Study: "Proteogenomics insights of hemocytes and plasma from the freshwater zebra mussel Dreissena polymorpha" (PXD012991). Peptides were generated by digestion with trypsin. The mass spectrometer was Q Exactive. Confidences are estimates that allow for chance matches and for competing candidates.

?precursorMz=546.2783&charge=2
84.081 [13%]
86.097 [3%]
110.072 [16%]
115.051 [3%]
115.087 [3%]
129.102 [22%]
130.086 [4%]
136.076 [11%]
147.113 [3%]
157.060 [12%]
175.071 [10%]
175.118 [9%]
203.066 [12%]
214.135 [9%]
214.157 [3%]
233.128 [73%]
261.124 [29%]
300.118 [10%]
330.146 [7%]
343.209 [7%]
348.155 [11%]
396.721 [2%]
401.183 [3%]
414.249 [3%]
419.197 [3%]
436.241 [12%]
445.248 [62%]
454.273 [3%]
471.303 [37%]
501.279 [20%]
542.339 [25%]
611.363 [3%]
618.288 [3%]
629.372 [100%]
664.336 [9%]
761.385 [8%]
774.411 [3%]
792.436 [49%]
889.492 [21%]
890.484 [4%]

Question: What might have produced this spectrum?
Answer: SDPYSAPARK
How sure: 99%
Could also be: nothing close

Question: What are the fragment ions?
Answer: {"629.372": "y6", "233.128": "internal PY-CO", "445.248": "y8++", "792.436": "y7", "471.303": "y4", "261.124": "internal PY", "542.339": "y5", "129.102": "y1-H2O", "889.492": "y8", "84.081": "imm. K-NH3", "436.241": "y8-H2O++", "203.066": "b2", "348.155": "internal PYS", "136.076": "imm. Y", "175.071": "a2", "300.118": "b3", "330.146": "internal PYS-H2O", "130.086": "y1-NH3", "611.363": "y6-H2O", "454.273": "y4-NH3", "147.113": "y1", "396.721": "y7++"}

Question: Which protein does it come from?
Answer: Vinculin (DPMN_012852, A0A9D4N7T8), residues 77 to 86.

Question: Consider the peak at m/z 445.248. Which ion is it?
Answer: The ion observed at m/z 445.248 is y8++. It represents the last 8 residues (PYSAPARK), charge 2+.